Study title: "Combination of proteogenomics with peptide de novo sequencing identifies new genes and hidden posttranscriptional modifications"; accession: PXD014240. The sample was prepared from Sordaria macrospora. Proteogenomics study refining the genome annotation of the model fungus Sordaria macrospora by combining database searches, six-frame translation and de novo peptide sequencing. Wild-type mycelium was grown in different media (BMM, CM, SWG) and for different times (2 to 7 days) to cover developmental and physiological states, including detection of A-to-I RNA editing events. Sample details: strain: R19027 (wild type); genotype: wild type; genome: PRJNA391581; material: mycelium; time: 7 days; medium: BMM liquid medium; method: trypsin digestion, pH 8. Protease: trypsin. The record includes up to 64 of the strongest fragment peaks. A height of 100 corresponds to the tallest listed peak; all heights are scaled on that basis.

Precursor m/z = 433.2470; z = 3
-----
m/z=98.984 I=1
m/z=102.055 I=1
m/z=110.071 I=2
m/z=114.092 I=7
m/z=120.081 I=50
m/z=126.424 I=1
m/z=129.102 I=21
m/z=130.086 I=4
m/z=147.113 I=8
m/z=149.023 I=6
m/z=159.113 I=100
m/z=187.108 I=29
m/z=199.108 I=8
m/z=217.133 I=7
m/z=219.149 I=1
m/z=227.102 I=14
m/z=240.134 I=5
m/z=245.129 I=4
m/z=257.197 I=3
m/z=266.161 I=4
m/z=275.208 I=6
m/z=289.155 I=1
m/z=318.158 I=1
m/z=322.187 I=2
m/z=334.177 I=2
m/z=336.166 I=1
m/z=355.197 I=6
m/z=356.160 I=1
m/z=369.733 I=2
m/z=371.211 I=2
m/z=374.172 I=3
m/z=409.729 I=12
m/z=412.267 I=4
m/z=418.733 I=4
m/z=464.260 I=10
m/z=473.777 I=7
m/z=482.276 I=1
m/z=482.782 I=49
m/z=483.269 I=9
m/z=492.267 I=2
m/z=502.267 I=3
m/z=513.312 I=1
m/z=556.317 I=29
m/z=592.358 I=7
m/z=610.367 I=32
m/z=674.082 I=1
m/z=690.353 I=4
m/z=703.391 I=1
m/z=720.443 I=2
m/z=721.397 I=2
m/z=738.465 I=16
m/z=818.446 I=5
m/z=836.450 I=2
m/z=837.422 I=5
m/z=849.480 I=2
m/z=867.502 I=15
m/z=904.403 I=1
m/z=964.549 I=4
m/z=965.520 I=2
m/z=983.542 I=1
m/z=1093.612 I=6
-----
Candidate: SVFPEKPTHKK, 99%
Error: +0.1 ppm
Cleavages seen: 9 of 10
Protein: Peptide hydrolase (SMACR_01126, A0A8S8ZU21)
Location: 93-103
Observed mass: 1296.719 Da
Fragment ions:
102.055: imm(E)
110.071: imm(H)
120.081: imm(F)
129.102: y(1)-H2O
130.086: y(1)-NH3
147.113: y(1)
159.113: a(2)
187.108: b(2)
199.108: int. PT
217.133: int. FP-CO
227.102: int. PE
245.129: int. FP
257.197: y(2)-H2O
266.161: int. HK
275.208: y(2)
318.158: int. PTH-H2O
334.177: b(3)
336.166: int. PTH
355.197: int. PEK
356.160: int. FPE-H2O
369.733: y(6)^2
371.211: y(9)^3
374.172: int. FPE
412.267: y(3)
464.260: int. KPTH
473.777: y(8)-H2O^2
482.782: y(8)^2
502.267: int. FPEK
513.312: y(4)
556.317: y(9)^2
592.358: y(5)-H2O
610.367: y(5)
690.353: int. PEKPTH
720.443: y(6)-H2O
738.465: y(6)
867.502: y(7)
964.549: y(8)
1093.612: y(9)-H2O